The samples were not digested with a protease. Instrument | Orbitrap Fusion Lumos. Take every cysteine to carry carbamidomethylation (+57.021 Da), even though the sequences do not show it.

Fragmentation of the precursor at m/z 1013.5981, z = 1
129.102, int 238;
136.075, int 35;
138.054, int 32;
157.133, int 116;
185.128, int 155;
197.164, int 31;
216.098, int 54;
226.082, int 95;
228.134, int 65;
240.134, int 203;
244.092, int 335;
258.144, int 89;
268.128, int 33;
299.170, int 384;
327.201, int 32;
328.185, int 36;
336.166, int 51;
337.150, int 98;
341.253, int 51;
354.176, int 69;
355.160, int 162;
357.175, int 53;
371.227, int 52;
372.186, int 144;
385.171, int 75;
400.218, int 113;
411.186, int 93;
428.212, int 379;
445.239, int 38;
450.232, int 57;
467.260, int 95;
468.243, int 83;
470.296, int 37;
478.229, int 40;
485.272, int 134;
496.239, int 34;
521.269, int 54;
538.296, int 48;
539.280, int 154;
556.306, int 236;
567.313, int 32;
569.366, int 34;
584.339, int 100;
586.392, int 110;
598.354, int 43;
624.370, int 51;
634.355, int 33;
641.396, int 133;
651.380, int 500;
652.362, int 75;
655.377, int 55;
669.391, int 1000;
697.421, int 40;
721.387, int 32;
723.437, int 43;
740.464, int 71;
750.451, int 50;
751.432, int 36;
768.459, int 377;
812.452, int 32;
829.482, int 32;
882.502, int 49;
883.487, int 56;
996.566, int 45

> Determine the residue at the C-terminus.
It is leucine or isoleucine (L/I).

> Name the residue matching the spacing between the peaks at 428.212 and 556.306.
The gap amounts to 128.094; the matching residue is lysine (K) at residue mass 128.095.

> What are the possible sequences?
ALNEKLVNL
ID confidence: 99%

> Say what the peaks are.
157.133 -> a2; 185.128 -> b2; 216.098 -> internal NE-CO; 226.082 -> internal NE-H2O; 228.134 -> y2-H2O; 240.134 -> internal EK-H2O; 244.092 -> internal NE; 258.144 -> internal EK; 299.170 -> b3; 327.201 -> y3-H2O; 341.253 -> internal KLV; 354.176 -> internal NEK-H2O; 357.175 -> internal LNE; 371.227 -> internal EKL; 372.186 -> internal NEK; 400.218 -> a4; 411.186 -> b4-NH3; 428.212 -> b4; 470.296 -> internal EKLV; 485.272 -> internal LNEK; 538.296 -> b5-H2O; 539.280 -> b5-NH3; 556.306 -> b5; 569.366 -> y5-NH3; 586.392 -> y5; 641.396 -> a6; 651.380 -> b6-H2O; 652.362 -> b6-NH3; 669.391 -> b6; 697.421 -> y6-H2O; 740.464 -> a7; 750.451 -> b7-H2O; 751.432 -> b7-NH3; 768.459 -> b7; 812.452 -> y7-NH3; 829.482 -> y7; 882.502 -> b8; 996.566 -> p-NH3